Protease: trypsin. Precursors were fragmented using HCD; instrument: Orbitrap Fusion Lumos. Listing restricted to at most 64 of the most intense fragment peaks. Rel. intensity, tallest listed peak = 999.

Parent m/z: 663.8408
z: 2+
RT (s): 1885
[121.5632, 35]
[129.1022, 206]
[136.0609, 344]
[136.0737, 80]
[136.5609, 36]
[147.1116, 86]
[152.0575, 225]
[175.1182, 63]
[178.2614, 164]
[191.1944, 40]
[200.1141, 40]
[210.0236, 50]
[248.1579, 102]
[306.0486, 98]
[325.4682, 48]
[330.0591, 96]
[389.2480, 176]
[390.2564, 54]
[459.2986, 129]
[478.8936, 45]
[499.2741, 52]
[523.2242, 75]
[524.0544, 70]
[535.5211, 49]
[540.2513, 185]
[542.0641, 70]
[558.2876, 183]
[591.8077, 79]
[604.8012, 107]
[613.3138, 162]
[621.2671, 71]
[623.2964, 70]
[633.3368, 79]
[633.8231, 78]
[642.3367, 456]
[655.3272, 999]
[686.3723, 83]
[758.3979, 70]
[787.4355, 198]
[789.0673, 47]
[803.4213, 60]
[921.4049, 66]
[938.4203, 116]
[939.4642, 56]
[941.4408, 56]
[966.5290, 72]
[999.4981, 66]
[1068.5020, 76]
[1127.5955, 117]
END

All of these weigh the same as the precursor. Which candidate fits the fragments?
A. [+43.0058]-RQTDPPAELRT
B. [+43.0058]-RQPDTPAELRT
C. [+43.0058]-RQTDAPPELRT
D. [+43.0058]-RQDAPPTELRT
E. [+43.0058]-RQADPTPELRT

Candidate B.

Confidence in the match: 85%
Ion assignments: 200.1141 b1, 389.2480 y3, 523.2242 b4-NH3, 540.2513 b4, 623.2964 b5-H2O, 655.3272 prec-NH3++, 686.3723 y6, 787.4355 y7, 921.4049 b8-NH3, 938.4203 b8, 999.4981 y9